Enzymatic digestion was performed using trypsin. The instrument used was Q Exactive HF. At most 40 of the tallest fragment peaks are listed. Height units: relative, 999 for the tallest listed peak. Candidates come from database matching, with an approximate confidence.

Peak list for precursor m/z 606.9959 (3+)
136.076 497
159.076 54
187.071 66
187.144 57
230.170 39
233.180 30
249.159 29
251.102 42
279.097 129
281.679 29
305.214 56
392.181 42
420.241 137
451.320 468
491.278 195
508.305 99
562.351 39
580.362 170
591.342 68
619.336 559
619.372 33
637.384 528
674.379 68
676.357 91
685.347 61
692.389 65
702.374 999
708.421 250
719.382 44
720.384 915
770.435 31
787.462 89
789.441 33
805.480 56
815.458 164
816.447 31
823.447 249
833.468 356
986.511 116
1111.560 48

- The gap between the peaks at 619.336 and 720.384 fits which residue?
  The interval measures 101.048 and matches threonine (T), residue mass 101.048.

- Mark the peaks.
  y1 +K[TMTpro]: 451.320
y2 +E: 580.362
y3 +G: 637.384
y4 +A: 708.421
y5 +D: 823.447
y6 +Y: 986.511
b1 +[TMTpro]-D: 420.241
b2 +A: 491.278
b3 +Q: 619.336
b4 +T: 720.384
b5 +L: 833.468
b7 +YD: 1111.560
y2-H2O: 562.351
y2-H2O++: 281.679
y3-H2O: 619.372
b4-H2O: 702.374
b5-H2O: 815.458
b5-NH3: 816.447
a3: 591.342
a4: 692.389
DA-CO internal: 159.076
DA internal: 187.071
YD-CO internal: 251.102
YD internal: 279.097
LYD internal: 392.181
imm Y: 136.076
cleaved tag: 305.214

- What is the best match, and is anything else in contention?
  #1 [TMTpro]-DAQTLYDAGEK[TMTpro] | high

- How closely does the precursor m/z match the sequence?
  Calc. m/z 606.9958, error +0.1 ppm.

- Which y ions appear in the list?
  y1, y2, y3, y4, y5 and y6.